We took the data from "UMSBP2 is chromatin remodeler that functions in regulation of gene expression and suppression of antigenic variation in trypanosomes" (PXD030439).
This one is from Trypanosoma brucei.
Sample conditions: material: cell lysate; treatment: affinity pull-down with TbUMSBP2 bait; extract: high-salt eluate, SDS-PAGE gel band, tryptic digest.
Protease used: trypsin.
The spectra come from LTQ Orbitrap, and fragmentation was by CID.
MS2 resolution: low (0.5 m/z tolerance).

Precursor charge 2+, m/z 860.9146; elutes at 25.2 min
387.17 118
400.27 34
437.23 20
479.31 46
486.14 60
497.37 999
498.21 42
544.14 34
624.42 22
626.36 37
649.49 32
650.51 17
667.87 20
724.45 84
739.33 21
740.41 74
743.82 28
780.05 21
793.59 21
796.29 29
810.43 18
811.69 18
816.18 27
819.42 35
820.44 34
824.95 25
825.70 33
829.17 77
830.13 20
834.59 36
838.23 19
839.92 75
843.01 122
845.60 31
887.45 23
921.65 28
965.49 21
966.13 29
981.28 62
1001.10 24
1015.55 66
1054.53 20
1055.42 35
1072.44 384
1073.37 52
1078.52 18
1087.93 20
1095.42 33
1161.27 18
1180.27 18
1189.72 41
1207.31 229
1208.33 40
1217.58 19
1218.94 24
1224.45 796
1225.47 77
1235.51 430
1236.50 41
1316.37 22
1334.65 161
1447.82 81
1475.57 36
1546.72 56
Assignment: C[Propionamide]VLVYGQM[Oxidation]NEPPGAR [fair]
Neutral mass: 1719.815 Da
Fragment matches: 387.17 = b3; 400.27 = y4; 479.31 = y5-H2O; 486.14 = b4; 497.37 = y5; 498.21 = y5 isotope; 626.36 = y6; 667.87 = y12 2+; 724.45 = y13 2+; 740.41 = y7; 887.45 = y8; 1015.55 = y9; 1054.53 = y10-H2O; 1055.42 = y10-NH3; 1072.44 = y10; 1073.37 = y10 isotope; 1078.52 = b9-NH3; 1095.42 = b9; 1217.58 = y11-H2O; 1224.45 = b10; 1225.47 = b10 isotope; 1235.51 = y11; 1236.50 = y11 isotope; 1334.65 = y12; 1447.82 = y13; 1475.57 = b13